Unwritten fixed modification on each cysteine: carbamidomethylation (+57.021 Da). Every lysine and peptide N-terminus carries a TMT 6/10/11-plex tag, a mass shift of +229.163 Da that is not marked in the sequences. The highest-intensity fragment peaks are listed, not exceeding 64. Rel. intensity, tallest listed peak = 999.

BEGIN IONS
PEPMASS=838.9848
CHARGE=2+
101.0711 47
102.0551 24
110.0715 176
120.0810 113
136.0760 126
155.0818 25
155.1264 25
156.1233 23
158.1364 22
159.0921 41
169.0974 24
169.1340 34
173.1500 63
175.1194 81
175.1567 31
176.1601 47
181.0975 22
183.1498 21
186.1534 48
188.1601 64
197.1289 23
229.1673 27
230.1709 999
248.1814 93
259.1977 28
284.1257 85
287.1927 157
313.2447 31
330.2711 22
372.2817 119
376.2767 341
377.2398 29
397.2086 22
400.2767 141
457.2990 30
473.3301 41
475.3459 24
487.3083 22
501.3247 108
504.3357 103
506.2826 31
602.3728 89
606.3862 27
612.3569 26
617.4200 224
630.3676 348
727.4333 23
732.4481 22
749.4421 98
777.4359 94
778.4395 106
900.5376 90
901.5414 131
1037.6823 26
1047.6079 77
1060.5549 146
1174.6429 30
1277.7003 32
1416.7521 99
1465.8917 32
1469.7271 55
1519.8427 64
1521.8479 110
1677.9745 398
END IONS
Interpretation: GLTEFPADLQK (0.99)
Mods: only the fixed ones
Molecular formula: C71[13C]8H127N15[15N]2O22
Share of listed intensity explained: 61%
Bond coverage: 9 of 10
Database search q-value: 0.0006
Species: Homo sapiens
Measured neutral mass: 1675.955 Da
Fragment assignments: [(230.17, "cleaved tag"), (630.37, "b_4"), (376.28, "y_1"), (617.42, "y_3"), (287.19, "b_1"), (1060.55, "b_8"), (400.28, "b_2"), (372.28, "a_2"), (120.08, "immonium F"), (501.32, "b_3"), (504.34, "y_2"), (749.44, "a_5"), (777.44, "b_5"), (900.54, "y_6"), (602.37, "a_4"), (284.13, "internal PAD"), (1047.61, "y_7"), (101.07, "immonium Q"), (473.33, "a_3"), (1277.70, "y_9"), (259.20, "a_1"), (612.36, "b_4-H2O"), (102.06, "immonium E"), (487.31, "y_2-NH3"), (732.45, "y_4"), (397.21, "internal PADL")]

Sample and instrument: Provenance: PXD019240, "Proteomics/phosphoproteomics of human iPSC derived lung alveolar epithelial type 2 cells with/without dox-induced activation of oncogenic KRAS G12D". Sample from Homo sapiens. Sample conditions: strain: iPSC line with NKX2-1 GFP and SFTPC tdTomato reporters; material: iPSC-derived alveolar epithelial type 2 cells; genotype: doxycycline-inducible KRAS G12D in AAVS1; extract: whole proteome; tmt mix: doxycycline vs vehicle. The proteins were cleaved with trypsin. Recorded on Q Exactive HF-X. Charge deconvolution was applied to those fragments whose charge was readable.